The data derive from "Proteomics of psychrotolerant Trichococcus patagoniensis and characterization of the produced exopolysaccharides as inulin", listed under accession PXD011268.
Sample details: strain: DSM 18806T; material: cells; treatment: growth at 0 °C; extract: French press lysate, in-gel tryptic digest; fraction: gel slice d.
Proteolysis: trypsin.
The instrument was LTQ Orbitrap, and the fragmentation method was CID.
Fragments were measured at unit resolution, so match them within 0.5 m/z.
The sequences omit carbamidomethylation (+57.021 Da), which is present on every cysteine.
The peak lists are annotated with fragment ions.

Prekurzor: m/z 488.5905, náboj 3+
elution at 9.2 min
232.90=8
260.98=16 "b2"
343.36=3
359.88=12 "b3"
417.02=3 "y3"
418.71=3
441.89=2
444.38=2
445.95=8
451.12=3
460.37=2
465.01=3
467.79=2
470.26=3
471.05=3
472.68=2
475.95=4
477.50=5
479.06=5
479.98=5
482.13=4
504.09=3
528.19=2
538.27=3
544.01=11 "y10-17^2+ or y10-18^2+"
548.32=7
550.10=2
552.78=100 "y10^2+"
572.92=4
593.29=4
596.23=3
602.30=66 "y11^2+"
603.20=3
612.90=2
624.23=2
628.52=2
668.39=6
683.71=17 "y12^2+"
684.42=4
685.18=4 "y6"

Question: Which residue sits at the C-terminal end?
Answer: Lysine (K)

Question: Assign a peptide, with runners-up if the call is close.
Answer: PYVPGQHGPNNRK
How sure: confident, 99%

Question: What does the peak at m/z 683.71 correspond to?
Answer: m/z 683.71 is due to y12^2+, that is, the last 12 residues (YVPGQHGPNNRK), charge 2+.